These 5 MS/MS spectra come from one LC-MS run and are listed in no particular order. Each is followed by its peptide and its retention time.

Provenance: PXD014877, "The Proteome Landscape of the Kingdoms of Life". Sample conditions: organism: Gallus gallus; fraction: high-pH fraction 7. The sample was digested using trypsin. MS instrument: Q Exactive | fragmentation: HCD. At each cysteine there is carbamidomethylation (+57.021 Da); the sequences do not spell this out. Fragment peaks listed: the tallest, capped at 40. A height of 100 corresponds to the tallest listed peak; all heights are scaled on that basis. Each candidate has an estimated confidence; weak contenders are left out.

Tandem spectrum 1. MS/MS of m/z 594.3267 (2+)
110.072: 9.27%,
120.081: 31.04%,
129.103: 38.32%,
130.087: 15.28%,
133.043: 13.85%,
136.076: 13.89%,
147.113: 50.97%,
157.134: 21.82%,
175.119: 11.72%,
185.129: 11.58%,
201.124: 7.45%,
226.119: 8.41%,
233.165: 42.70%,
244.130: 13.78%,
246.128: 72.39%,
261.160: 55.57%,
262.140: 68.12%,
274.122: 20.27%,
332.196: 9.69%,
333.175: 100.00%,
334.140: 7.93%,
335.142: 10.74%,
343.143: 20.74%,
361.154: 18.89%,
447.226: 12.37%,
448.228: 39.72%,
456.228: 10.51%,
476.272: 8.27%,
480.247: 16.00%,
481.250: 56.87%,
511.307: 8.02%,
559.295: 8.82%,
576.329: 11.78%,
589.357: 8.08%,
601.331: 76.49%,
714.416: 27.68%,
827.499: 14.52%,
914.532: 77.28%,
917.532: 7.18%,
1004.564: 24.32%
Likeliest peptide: CLSLLPISER
Match confidence: secure
Assignments:
110.072: 9.27% unassigned,
120.081: 31.04% unassigned,
129.103: 38.32% unassigned,
130.087: 15.28% unassigned,
133.043: 13.85% a1,
136.076: 13.89% unassigned,
147.113: 50.97% unassigned,
157.134: 21.82% unassigned,
175.119: 11.72% y1,
185.129: 11.58% unassigned,
201.124: 7.45% unassigned,
226.119: 8.41% unassigned,
233.165: 42.70% unassigned,
244.130: 13.78% unassigned,
246.128: 72.39% a2,
261.160: 55.57% unassigned,
262.140: 68.12% unassigned,
274.122: 20.27% b2,
332.196: 9.69% unassigned,
333.175: 100.00% unassigned,
334.140: 7.93% unassigned,
335.142: 10.74% unassigned,
343.143: 20.74% b3-H2O,
361.154: 18.89% b3,
447.226: 12.37% unassigned,
448.228: 39.72% unassigned,
456.228: 10.51% b4-H2O,
476.272: 8.27% unassigned,
480.247: 16.00% unassigned,
481.250: 56.87% unassigned,
511.307: 8.02% unassigned,
559.295: 8.82% unassigned,
576.329: 11.78% unassigned,
589.357: 8.08% unassigned,
601.331: 76.49% y5,
714.416: 27.68% y6,
827.499: 14.52% y7,
914.532: 77.28% y8,
917.532: 7.18% unassigned,
1004.564: 24.32% unassigned
Elution time: 135.0 minutes

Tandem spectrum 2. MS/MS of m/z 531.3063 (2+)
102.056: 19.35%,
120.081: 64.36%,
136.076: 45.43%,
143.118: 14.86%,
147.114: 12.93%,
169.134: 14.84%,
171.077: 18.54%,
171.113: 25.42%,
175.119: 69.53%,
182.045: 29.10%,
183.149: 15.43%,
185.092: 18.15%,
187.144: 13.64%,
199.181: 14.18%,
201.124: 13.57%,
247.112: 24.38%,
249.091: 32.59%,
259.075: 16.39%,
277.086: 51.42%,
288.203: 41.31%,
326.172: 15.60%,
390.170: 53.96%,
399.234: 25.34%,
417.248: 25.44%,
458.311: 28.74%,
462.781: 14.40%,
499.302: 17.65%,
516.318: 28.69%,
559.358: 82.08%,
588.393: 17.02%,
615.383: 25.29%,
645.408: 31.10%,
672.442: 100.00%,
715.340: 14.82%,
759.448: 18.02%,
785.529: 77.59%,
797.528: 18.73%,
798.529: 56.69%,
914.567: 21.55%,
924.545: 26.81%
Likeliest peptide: M[Oxidation]ELLTAVLR
Match confidence: probable
Assignments:
102.056: 19.35% imm E,
120.081: 64.36% unassigned,
136.076: 45.43% unassigned,
143.118: 14.86% int. AV-CO,
147.114: 12.93% unassigned,
169.134: 14.84% unassigned,
171.077: 18.54% unassigned,
171.113: 25.42% int. AV,
175.119: 69.53% y1,
182.045: 29.10% unassigned,
183.149: 15.43% unassigned,
185.092: 18.15% unassigned,
187.144: 13.64% unassigned,
199.181: 14.18% unassigned,
201.124: 13.57% unassigned,
247.112: 24.38% unassigned,
249.091: 32.59% a2,
259.075: 16.39% b2-H2O,
277.086: 51.42% b2,
288.203: 41.31% y2,
326.172: 15.60% b3-CH4SO,
390.170: 53.96% b3,
399.234: 25.34% unassigned,
417.248: 25.44% unassigned,
458.311: 28.74% y4,
462.781: 14.40% unassigned,
499.302: 17.65% unassigned,
516.318: 28.69% unassigned,
559.358: 82.08% y5,
588.393: 17.02% unassigned,
615.383: 25.29% unassigned,
645.408: 31.10% unassigned,
672.442: 100.00% y6,
715.340: 14.82% unassigned,
759.448: 18.02% unassigned,
785.529: 77.59% y7,
797.528: 18.73% unassigned,
798.529: 56.69% unassigned,
914.567: 21.55% y8,
924.545: 26.81% unassigned
Elution time: 129.3 minutes

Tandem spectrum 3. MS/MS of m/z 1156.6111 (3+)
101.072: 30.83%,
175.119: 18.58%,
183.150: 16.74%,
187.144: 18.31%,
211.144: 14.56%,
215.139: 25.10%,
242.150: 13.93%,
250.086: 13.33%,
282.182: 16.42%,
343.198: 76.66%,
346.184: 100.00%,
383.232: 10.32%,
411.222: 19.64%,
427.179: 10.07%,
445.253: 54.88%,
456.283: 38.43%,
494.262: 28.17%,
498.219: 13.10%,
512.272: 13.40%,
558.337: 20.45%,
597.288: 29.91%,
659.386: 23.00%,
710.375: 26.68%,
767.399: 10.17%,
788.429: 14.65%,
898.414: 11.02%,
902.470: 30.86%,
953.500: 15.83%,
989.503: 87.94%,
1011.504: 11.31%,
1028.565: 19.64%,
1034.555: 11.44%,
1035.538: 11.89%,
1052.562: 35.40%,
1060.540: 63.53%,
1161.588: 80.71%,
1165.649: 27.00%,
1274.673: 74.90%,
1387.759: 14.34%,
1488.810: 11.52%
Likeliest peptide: TLQLPVDDAVISESTPIAETILTASNETLVGNR
Match confidence: secure
Assignments:
101.072: 30.83% imm Q,
175.119: 18.58% y1,
183.150: 16.74% int. LP-CO,
187.144: 18.31% a2,
211.144: 14.56% int. LP,
215.139: 25.10% b2,
242.150: 13.93% int. LQ,
250.086: 13.33% unassigned,
282.182: 16.42% int. PIA,
343.198: 76.66% b3,
346.184: 100.00% y3,
383.232: 10.32% int. TPIA,
411.222: 19.64% int. PIAE,
427.179: 10.07% unassigned,
445.253: 54.88% y4,
456.283: 38.43% b4,
494.262: 28.17% unassigned,
498.219: 13.10% int. PVDDA,
512.272: 13.40% int. PIAET,
558.337: 20.45% y5,
597.288: 29.91% int. PVDDAV,
659.386: 23.00% y6,
710.375: 26.68% unassigned,
767.399: 10.17% unassigned,
788.429: 14.65% y7,
898.414: 11.02% unassigned,
902.470: 30.86% y8,
953.500: 15.83% b9,
989.503: 87.94% y9,
1011.504: 11.31% unassigned,
1028.565: 19.64% unassigned,
1034.555: 11.44% b10-H2O,
1035.538: 11.89% b10-NH3,
1052.562: 35.40% b10,
1060.540: 63.53% y10,
1161.588: 80.71% y11,
1165.649: 27.00% b11,
1274.673: 74.90% y12,
1387.759: 14.34% y13,
1488.810: 11.52% y14
Elution time: 175.2 minutes

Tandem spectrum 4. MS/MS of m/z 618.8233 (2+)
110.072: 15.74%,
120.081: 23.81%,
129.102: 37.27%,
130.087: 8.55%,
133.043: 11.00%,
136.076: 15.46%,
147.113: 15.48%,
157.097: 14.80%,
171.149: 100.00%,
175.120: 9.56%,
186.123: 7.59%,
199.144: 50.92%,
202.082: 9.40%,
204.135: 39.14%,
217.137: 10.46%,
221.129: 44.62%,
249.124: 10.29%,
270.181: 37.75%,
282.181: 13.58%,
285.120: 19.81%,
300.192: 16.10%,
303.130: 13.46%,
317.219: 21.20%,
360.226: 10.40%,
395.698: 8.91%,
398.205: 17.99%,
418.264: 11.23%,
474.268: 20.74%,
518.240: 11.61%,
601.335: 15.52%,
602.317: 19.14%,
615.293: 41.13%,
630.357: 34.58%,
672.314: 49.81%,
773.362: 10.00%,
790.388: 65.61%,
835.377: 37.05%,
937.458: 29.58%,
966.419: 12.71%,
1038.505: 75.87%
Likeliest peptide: VVTFCGVNGVGK
Match confidence: secure
Assignments:
110.072: 15.74% unassigned,
120.081: 23.81% imm F,
129.102: 37.27% y1-H2O,
130.087: 8.55% y1-NH3,
133.043: 11.00% imm C(cam),
136.076: 15.46% unassigned,
147.113: 15.48% y1,
157.097: 14.80% int. GV,
171.149: 100.00% a2,
175.120: 9.56% unassigned,
186.123: 7.59% y2-H2O,
199.144: 50.92% b2,
202.082: 9.40% unassigned,
204.135: 39.14% y2,
217.137: 10.46% unassigned,
221.129: 44.62% int. TF-CO,
249.124: 10.29% int. TF,
270.181: 37.75% unassigned,
282.181: 13.58% b3-H2O,
285.120: 19.81% unassigned,
300.192: 16.10% b3,
303.130: 13.46% unassigned,
317.219: 21.20% unassigned,
360.226: 10.40% y4,
395.698: 8.91% y8^2,
398.205: 17.99% unassigned,
418.264: 11.23% unassigned,
474.268: 20.74% y5,
518.240: 11.61% unassigned,
601.335: 15.52% unassigned,
602.317: 19.14% unassigned,
615.293: 41.13% unassigned,
630.357: 34.58% y7,
672.314: 49.81% unassigned,
773.362: 10.00% y8-NH3,
790.388: 65.61% y8,
835.377: 37.05% unassigned,
937.458: 29.58% y9,
966.419: 12.71% unassigned,
1038.505: 75.87% y10
Elution time: 89.4 minutes

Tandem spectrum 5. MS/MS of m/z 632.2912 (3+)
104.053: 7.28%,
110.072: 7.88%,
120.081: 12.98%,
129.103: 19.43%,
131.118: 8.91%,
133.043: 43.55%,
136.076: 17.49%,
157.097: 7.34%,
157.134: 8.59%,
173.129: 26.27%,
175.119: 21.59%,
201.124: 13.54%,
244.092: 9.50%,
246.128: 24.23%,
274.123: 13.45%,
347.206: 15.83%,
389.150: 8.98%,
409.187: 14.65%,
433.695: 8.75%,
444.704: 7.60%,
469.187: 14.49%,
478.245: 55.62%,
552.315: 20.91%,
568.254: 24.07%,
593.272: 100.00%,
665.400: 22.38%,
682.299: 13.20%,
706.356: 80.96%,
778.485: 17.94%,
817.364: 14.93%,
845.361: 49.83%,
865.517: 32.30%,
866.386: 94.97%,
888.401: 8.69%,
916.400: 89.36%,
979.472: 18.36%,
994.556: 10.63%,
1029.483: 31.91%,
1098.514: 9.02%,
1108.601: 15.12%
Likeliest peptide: AMEHVGGYALCLDMTAR
Match confidence: secure
Assignments:
104.053: 7.28% imm M,
110.072: 7.88% imm H,
120.081: 12.98% unassigned,
129.103: 19.43% int. VG-CO,
131.118: 8.91% unassigned,
133.043: 43.55% imm C(cam),
136.076: 17.49% imm Y,
157.097: 7.34% int. VG,
157.134: 8.59% unassigned,
173.129: 26.27% unassigned,
175.119: 21.59% y1,
201.124: 13.54% unassigned,
244.092: 9.50% unassigned,
246.128: 24.23% int. LC-CO,
274.123: 13.45% int. LC,
347.206: 15.83% y3,
389.150: 8.98% int. CLD,
409.187: 14.65% unassigned,
433.695: 8.75% y7^2,
444.704: 7.60% unassigned,
469.187: 14.49% b4,
478.245: 55.62% y4,
552.315: 20.91% unassigned,
568.254: 24.07% b5,
593.272: 100.00% y5,
665.400: 22.38% unassigned,
682.299: 13.20% b7,
706.356: 80.96% y6,
778.485: 17.94% unassigned,
817.364: 14.93% a8,
845.361: 49.83% b8,
865.517: 32.30% unassigned,
866.386: 94.97% y7,
888.401: 8.69% a9,
916.400: 89.36% b9,
979.472: 18.36% y8,
994.556: 10.63% unassigned,
1029.483: 31.91% b10,
1098.514: 9.02% unassigned,
1108.601: 15.12% unassigned
Elution time: 124.3 minutes